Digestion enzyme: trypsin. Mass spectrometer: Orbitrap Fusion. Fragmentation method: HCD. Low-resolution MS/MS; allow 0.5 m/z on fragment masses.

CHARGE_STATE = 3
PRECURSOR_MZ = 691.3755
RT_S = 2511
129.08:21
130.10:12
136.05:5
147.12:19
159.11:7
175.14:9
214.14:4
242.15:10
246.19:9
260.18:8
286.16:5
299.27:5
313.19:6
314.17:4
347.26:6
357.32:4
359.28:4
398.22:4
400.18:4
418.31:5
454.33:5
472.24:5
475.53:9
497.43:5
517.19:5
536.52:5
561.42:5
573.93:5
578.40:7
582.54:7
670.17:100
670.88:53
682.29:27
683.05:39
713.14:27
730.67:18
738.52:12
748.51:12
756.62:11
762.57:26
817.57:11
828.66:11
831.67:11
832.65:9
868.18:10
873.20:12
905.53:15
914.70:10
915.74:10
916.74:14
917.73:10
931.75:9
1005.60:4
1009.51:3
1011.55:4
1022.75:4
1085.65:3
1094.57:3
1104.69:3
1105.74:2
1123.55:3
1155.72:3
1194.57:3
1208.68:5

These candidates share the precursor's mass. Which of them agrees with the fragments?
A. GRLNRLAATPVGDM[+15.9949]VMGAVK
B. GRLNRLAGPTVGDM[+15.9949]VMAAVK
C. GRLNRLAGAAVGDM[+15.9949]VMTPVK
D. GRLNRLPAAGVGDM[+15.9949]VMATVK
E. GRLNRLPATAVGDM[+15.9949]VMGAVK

D fits best. Matching the b and y ions to the spectrum gives 9 for A, 9 for B, 9 for C, 16 for D and 10 for E.

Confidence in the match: 0.98
Matched peaks:
y1-H2O	129.08
y1	147.12
b2	214.14
y2	246.19
y3	347.26
y7(2+)	398.22
y4-H2O	400.18
y4	418.31
b9(2+)	475.53
y14(2+)	682.29
b14(2+)	713.14
y15(2+)	738.52
b15(2+)	762.57
y11	1123.55
y12	1194.57